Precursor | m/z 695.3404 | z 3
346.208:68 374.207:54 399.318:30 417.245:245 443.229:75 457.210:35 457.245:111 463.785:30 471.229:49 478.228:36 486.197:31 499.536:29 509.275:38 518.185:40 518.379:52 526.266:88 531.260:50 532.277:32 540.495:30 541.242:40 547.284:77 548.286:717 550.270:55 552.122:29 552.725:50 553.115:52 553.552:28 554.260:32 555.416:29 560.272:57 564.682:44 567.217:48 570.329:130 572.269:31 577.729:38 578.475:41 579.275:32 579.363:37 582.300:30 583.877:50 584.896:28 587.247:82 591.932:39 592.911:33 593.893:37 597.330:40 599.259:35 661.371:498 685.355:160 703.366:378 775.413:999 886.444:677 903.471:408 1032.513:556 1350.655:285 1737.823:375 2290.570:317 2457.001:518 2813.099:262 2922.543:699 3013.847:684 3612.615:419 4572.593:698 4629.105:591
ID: DAPIYTIDYEQNLMAAQK
How sure: highly likely
Close rivals: none
Monoisotopic mass: 2082.9932 Da
Explained intensity: 41%
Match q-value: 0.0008
Source protein: ABC-type transport system, oligopeptide-family solute-binding protein (appA, Q183A6)
Organism: Clostridioides difficile
Precursor neutral mass: 2082.999 Da
Residues the ladder does not order: D1-Y5, T6-Y9, A16-K18
What each peak is:
* 346.208 = y3
* 374.207 = PIY internal
* 417.245 = y4
* 531.260 = y5-NH3
* 532.277 = a5
* 548.286 = y5
* 560.272 = b5
* 661.371 = y6
* 703.366 = PIYTID internal
* 775.413 = y7
* 886.444 = y8-NH3
* 903.471 = y8
* 1032.513 = y9

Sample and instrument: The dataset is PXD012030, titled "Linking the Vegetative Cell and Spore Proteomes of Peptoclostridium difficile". The sample derives from Clostridioides difficile 630. Sample details: strain: 630; method: 15N metabolic labelling; ZIC-HILIC fractionation; nanoLC FT-ICR MS/MS. Digest: trypsin.